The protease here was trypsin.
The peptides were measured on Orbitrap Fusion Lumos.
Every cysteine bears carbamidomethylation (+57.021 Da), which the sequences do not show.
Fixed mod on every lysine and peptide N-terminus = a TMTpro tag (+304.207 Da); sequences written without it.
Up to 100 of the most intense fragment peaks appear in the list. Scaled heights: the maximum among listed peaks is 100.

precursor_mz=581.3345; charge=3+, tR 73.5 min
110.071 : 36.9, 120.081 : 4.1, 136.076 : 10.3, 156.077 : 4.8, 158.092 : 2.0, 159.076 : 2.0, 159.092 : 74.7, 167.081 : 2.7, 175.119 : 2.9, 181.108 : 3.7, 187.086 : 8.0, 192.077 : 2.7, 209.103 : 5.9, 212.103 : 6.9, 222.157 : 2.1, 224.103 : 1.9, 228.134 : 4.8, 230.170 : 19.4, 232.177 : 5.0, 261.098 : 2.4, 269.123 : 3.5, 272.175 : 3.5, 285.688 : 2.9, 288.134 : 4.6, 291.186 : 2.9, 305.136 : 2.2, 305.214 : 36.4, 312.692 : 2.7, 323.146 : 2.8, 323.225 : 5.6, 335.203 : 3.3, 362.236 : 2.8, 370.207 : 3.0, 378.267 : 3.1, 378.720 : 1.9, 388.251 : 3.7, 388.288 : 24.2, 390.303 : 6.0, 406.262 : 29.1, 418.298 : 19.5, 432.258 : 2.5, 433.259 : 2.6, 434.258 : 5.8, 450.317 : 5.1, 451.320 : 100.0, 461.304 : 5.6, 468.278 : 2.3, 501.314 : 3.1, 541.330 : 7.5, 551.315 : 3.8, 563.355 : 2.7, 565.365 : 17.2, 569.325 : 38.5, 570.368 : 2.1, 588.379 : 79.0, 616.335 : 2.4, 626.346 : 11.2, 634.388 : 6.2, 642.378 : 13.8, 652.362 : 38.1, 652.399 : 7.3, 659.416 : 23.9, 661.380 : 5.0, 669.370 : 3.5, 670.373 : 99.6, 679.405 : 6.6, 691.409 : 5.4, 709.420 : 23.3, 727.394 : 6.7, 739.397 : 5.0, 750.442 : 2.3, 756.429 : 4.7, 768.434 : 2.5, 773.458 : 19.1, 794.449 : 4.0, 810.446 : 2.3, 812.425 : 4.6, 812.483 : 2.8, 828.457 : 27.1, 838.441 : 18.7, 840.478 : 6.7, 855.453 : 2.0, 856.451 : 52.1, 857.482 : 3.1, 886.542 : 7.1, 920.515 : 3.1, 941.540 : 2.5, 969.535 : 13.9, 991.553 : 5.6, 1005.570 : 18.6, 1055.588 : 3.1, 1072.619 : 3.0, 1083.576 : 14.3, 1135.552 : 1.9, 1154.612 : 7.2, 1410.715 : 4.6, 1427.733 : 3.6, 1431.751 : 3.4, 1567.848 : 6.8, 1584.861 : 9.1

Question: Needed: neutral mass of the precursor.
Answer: With 1.00728 as the proton mass, (m/z − 1.00728) × 3 = 1740.982 Da.

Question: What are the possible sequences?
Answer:
1. TYTWLNAHK | secure

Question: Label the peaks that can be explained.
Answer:
- y1, 451.320
- y2, 588.379
- y3, 659.416
- y4, 773.458
- y5, 886.542
- y6, 1072.619
- b1, 406.262
- b2, 569.325
- b3, 670.373
- b4, 856.451
- b5, 969.535
- b6, 1083.576
- b7, 1154.612
- y2-H2O, 570.368
- y4-NH3, 756.429
- y4-NH3 2+, 378.720
- y6-NH3, 1055.588
- b2-H2O, 551.315
- b3-H2O, 652.362
- b4-H2O, 838.441
- a1, 378.267
- a2, 541.330
- a3, 642.378
- a4, 828.457
- a5, 941.540
- int. AH-CO, 181.108
- int. AH, 209.103
- int. LN, 228.134
- int. TW, 288.134
- int. NAH, 323.146
- imm H, 110.071
- imm Y, 136.076
- imm W, 159.092
- cleaved tag, 305.214

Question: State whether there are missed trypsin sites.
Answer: The peptide contains none.

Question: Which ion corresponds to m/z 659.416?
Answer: The peak at m/z 659.416 is the ion y3, which here means the last 3 residues (AHK), charge 1+.

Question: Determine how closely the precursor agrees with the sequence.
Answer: Theory gives m/z 581.3342; the error is then +0.5 ppm.